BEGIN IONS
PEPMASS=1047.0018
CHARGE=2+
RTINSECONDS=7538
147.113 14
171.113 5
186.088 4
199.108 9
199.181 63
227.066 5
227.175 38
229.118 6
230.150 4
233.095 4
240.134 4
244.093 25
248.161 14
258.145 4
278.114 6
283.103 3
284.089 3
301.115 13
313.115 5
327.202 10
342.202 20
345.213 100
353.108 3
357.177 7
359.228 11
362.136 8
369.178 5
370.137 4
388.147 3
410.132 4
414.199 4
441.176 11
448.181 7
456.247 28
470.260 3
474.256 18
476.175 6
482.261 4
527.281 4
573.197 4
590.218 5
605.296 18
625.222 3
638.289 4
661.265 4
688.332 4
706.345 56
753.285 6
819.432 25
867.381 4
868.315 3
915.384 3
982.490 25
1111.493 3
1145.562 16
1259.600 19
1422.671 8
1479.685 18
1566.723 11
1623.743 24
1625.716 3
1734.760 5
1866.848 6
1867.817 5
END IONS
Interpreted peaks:
| m/z | ion |
|---|---|
| 147.113 | y1 +K |
| 248.161 | y2 +T |
| 345.213 | y3 +P |
| 474.256 | y4 +E |
| 605.296 | y5 +M |
| 706.345 | y6 +T |
| 819.432 | y7 +I |
| 982.490 | y8 +Y |
| 1145.562 | y9 +Y |
| 1259.600 | y10 +N |
| 1422.671 | y11 +Y |
| 1479.685 | y12 +G |
| 1566.723 | y13 +S |
| 1623.743 | y14 +G |
| 227.175 | b2 +LL |
| 342.202 | b3 +D |
| 470.260 | b4 +Q |
| 527.281 | b5 +G |
| 1111.493 | b10 |
| 230.150 | y2-18 |
| 327.202 | y3-18 |
| 456.247 | y4-18 |
| 688.332 | y6-18 |
| 1734.760 | y15-17 |
| 199.181 | a2 |
| 171.113 | int. PT-28 |
| 186.088 | int. QG |
| 199.108 | int. PT |
| 229.118 | int. LD |
| 233.095 | int. TM |
| 244.093 | int. DQ |
| 278.114 | int. YN |
| 301.115 | int. DQG |
| 357.177 | int. LDQ |
| 362.136 | int. TME |
| 388.147 | int. DQGS |
| 414.199 | int. LDQG |
| 441.176 | int. YNY |
Hits: {"LLDQGSGYNYYITMEPTK": 0.99}
Elemental formula: C94H141N21O31S | Intensity explained: 84% | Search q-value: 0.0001 | Protein: Peptidase_M13_N domain-containing protein (nep-17, O45569) | Residues: 380-397 | Protein's organism: Caenorhabditis elegans

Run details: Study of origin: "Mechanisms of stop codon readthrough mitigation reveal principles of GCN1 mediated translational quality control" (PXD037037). Species listed for the study: Caenorhabditis elegans and Homo sapiens. Proteolytic enzyme: trypsin. Instrument: Q Exactive HF, HCD.